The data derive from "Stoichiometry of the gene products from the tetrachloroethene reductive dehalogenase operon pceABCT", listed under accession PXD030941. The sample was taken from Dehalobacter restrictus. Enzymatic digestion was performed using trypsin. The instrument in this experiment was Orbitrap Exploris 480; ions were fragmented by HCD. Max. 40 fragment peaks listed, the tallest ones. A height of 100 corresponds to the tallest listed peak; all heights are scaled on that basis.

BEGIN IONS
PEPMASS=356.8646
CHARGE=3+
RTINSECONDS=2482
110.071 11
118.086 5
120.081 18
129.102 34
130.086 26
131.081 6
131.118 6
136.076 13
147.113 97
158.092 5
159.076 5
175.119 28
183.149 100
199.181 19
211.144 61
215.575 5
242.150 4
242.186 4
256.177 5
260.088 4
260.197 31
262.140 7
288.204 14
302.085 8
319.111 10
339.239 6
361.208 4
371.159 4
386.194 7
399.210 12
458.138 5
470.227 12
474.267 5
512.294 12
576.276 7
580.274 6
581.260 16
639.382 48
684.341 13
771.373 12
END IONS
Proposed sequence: LIASGDLSHR, probability 50%; else LLASGDLSHR, probability 50%
Measured neutral mass: 1067.572 Da
Ions assigned for the leading candidate: 110.071: imm(H); 158.092: y1-NH3; 175.119: y1; 199.181: a2; 386.194: y7^2+; 399.210: y3; 512.294: y4; 684.341: y6; 771.373: y7